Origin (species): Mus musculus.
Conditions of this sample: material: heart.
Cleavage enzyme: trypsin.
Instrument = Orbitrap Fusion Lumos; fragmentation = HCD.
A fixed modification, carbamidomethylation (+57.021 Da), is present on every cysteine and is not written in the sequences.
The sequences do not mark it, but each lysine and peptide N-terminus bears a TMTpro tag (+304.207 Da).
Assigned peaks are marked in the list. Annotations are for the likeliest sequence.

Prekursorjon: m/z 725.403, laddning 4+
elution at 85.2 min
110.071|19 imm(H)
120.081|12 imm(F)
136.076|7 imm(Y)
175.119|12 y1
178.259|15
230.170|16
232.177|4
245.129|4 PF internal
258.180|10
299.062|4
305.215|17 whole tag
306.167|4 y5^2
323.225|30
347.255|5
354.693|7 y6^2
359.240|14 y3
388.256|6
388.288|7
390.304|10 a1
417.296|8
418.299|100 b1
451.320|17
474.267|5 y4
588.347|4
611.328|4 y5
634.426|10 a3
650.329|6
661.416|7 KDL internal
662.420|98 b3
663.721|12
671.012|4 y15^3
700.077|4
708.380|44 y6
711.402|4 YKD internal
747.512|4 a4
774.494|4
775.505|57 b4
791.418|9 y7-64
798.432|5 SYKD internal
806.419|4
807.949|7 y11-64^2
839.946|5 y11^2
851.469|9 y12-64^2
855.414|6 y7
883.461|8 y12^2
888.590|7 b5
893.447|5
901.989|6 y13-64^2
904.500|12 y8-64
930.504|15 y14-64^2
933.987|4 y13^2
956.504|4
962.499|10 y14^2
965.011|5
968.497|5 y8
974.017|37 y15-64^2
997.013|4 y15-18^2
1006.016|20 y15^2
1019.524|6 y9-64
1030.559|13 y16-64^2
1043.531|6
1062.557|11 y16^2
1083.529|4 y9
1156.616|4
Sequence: IPFLLSGTSYKDLM(+15.99)PHDLAR, very likely, 90%
Modifications: oxidation on M14 | Chemical formula: C120[13C]14H214N28[15N]4O36S | Matched intensity: 78% | Source protein: Trifunctional enzyme subunit beta, mitochondrial (Hadhb, Q99JY0) | Position in protein: 63-82 | Organism: Mus musculus | Observed mass: 2897.583 Da | Order taken from the database: P2-F3, Y10-K11, L18-A19